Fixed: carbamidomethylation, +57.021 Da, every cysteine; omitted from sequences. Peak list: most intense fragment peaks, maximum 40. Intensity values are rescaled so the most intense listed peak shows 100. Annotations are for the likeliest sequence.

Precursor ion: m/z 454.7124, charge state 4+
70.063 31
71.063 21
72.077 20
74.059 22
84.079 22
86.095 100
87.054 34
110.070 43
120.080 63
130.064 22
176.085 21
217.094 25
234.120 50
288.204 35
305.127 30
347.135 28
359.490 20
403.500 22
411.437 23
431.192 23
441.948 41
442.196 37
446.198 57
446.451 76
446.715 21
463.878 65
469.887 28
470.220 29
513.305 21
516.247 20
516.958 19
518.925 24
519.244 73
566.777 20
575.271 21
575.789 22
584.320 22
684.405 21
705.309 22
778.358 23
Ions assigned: 74.059: imm(T), 86.095: imm(L/I), 87.054: a1, 110.070: imm(H), 120.080: imm(F), 234.120: a2, 288.204: y2, 469.887: y11^3, 470.220: y11^3 isotope, 566.777: y9-NH3^2
ID: NFFEEHLHTDEEIR
Est. probability: 0.60

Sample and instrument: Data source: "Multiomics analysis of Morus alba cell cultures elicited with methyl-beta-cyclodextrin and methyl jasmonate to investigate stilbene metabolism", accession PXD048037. Taxon: Morus alba. Digestion was done with trypsin. The measurements used 6550 iFunnel Q-TOF LC/MS as the mass spectrometer and CID for fragmentation.